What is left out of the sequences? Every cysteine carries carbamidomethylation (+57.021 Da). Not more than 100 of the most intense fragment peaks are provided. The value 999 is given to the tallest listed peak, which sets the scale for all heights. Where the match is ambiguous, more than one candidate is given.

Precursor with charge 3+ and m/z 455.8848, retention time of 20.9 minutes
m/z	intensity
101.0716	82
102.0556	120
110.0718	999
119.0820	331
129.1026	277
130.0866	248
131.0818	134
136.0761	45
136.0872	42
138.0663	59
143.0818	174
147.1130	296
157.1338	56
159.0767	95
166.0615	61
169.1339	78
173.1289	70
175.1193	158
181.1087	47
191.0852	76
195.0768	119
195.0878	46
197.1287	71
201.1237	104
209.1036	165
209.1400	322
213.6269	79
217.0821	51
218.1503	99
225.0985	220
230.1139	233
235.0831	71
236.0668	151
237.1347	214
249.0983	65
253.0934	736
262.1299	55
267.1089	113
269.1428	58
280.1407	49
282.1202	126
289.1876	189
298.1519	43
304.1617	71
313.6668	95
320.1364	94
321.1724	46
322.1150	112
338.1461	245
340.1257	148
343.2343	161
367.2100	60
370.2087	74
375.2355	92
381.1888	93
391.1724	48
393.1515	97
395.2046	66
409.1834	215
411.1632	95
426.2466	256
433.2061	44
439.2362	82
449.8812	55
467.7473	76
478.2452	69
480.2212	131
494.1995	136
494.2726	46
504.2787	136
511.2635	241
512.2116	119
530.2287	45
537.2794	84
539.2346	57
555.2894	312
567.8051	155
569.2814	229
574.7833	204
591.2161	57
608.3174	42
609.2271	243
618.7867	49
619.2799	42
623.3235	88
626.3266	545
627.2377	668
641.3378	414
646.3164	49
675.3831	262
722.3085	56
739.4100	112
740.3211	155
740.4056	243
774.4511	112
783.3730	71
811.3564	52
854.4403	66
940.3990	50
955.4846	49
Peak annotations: 147.1130: y1 +K, 218.1503: y2 +A, 289.1876: y3 +A, 426.2466: y4 +H, 213.6269: y4^2, 555.2894: y5 +E, 626.3266: y6 +A, 313.6668: y6^2, 739.4100: y7 +L, 370.2087: y7^2, 854.4403: y8 +D, 955.4846: y9 +T, 478.2452: y9^2, 253.0934: b2 +DH, 340.1257: b3 +S, 411.1632: b4 +A, 512.2116: b5 +T, 627.2377: b6 +D, 740.3211: b7 +L, 811.3564: b8 +A, 940.3990: b9 +E, 539.2346: b10^2 +H, 129.1026: y1-18, 130.0866: y1-17, 201.1237: y2-17, 537.2794: y5-18, 269.1428: y5-18^2, 608.3174: y6-18, 235.0831: b2-18, 322.1150: b3-18, 393.1515: b4-18, 494.1995: b5-18, 609.2271: b6-18, 722.3085: b7-18, 530.2287: b10-18^2, 225.0985: a2, 449.8812: parent-18^3, 131.0818: internal SA-28, 143.0818: internal AA, 159.0767: internal SA, 181.1087: internal HA-28, 209.1036: internal HA, 217.0821: internal TD, 249.0983: internal EH-18, 267.1089: internal EH, 280.1407: internal HAA, 320.1364: internal AEH-18, 338.1461: internal AEH, 409.1834: internal AEHA, 102.0556: imm. E, 110.0718: imm. H
Proposed peptide: DHSATDLAEHAAK (near certain)
Modifications: none
Formula: C56H88N18O22
Monoisotopic mass: 1364.6321 Da
Mass error: +0.4 ppm
Share of listed intensity explained: 60%
From protein: Acetyl-CoA acyltransferase 2 (ACAA2, A0A671TJ96)
Measured neutral mass: 1364.633 Da
Residues whose order the peaks leave open: D1-H2
Likely co-fragmented peptide: TQISGHVHELSR/3 at m/z 455.24, with 175.1193: y1, 230.1139: b2, 375.2355: y3, 504.2787: y4, 641.3378: y5, 740.4056: y6

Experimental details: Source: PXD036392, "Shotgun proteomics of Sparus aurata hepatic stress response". Sample organism: Sparus aurata. Conditions of this sample: material: liver; trial: net handling; time: 45 days. Peptides were generated by digestion with trypsin. Acquisition instrument: Q Exactive.